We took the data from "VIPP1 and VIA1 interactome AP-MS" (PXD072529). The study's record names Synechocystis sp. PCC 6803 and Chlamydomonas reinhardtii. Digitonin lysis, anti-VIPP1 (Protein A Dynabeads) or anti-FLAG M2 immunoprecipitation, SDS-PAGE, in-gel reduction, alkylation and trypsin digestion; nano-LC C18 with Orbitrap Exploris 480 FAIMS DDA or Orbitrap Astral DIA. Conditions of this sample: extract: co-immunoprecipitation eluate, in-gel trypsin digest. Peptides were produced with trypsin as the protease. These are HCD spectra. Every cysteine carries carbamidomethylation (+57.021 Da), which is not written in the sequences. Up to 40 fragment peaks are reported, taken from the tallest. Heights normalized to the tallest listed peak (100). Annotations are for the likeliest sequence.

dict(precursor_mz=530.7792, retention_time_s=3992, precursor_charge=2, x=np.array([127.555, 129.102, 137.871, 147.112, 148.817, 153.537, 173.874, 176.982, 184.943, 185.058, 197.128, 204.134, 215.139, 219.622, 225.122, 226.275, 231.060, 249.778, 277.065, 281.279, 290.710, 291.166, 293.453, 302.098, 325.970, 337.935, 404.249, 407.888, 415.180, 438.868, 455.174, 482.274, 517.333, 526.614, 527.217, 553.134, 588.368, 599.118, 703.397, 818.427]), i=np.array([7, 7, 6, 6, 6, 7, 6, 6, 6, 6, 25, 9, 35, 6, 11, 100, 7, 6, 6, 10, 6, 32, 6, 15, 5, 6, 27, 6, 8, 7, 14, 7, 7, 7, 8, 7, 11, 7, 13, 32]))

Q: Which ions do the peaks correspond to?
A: 129.102 -> y1-H2O; 147.112 -> y1; 204.134 -> y2; 215.139 -> a2; 225.122 -> b2-H2O; 291.166 -> y3; 302.098 -> DDA internal; 404.249 -> y4; 415.180 -> IDDA internal; 455.174 -> b4-H2O; 517.333 -> y5; 588.368 -> y6; 703.397 -> y7; 818.427 -> y8

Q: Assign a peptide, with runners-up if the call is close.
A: EIDDALLSGK
Confidence in the match: 0.99
Alternatives: none found

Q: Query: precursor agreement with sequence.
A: That is an error of -0.9 ppm, since the calculated m/z is 530.7797.